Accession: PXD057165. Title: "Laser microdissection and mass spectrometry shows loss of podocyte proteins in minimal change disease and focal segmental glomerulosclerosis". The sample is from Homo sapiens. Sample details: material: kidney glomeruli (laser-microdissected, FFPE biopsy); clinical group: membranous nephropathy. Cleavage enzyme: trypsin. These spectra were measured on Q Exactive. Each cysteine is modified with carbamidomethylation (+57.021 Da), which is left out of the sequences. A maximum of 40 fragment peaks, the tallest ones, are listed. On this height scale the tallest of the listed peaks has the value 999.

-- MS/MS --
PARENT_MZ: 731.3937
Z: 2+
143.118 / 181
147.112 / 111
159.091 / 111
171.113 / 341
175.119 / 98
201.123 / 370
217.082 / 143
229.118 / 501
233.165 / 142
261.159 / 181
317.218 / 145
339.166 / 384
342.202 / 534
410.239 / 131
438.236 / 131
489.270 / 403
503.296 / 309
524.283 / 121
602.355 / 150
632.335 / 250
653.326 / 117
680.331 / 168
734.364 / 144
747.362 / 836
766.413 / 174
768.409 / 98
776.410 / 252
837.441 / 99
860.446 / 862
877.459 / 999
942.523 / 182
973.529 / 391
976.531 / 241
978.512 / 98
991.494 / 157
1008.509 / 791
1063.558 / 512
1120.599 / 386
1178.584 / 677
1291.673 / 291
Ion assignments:
a2: 143.118
y1: 147.112
imm(W): 159.091
b2: 171.113
int. VT: 201.123
int. LD: 229.118
y3: 317.218
y4: 503.296
y6: 776.410
y7: 877.459
y8: 976.531
y9: 1063.558
y10: 1178.584
y11: 1291.673
Potential peptides:
1. VALDSVTCIWGIK: confident, 99%
Modifications: only the fixed ones; Molecular formula: C66H108N16O19S; Theoretical neutral mass: 1460.7697 Da; Cleavages seen: 9 of 12; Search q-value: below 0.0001; Source protein: Podocin (NPHS2, Q9NP85); Location: 247-259; Protein's organism: Homo sapiens